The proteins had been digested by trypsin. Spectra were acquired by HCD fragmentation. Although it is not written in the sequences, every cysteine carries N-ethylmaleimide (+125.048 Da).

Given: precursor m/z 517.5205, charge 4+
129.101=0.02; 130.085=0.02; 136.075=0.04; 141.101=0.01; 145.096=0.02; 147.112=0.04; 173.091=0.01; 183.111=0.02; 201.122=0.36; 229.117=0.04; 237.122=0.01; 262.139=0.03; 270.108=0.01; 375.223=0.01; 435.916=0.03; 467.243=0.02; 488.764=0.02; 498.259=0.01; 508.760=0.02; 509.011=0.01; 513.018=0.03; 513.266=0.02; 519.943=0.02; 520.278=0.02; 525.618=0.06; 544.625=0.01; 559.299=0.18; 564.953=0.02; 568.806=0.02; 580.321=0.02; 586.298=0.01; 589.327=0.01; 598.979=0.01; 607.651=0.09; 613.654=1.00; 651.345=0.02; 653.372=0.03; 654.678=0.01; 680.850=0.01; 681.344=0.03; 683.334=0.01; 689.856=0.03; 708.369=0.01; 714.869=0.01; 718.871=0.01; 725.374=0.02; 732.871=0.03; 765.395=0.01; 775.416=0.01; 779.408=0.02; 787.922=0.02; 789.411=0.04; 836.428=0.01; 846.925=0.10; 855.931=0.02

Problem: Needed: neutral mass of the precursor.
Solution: By the relation M = (m/z − 1.00728) × 4, M is 2066.053 Da.

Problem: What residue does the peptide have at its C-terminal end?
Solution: K (lysine).

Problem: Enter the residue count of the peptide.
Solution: The peptide is 18 residues long.

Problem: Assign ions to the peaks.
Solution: 147.112 (y1); 262.139 (y2); 375.223 (y3); 653.372 (y11(2+)); 435.916 (y11(3+)); 787.922 (y14(2+)); 525.618 (y14(3+)); 559.299 (y15(3+)); 613.654 (y16(3+)); 651.345 (y17(3+)); 488.764 (y17(4+)); 229.117 (b2); 586.298 (b10(2+)); 846.925 (b15(2+)); 564.953 (b15(3+)); 129.101 (y1-H2O); 130.085 (y1-NH3); 779.408 (y7-H2O); 201.122 (a2); 513.018 (precursor-H2O(4+)); 513.266 (precursor-NH3(4+)); 270.108 (internal-PGD); 136.075 (immonium Y)

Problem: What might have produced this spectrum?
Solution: DLYTPGDRRPVEHGVLDK, near certain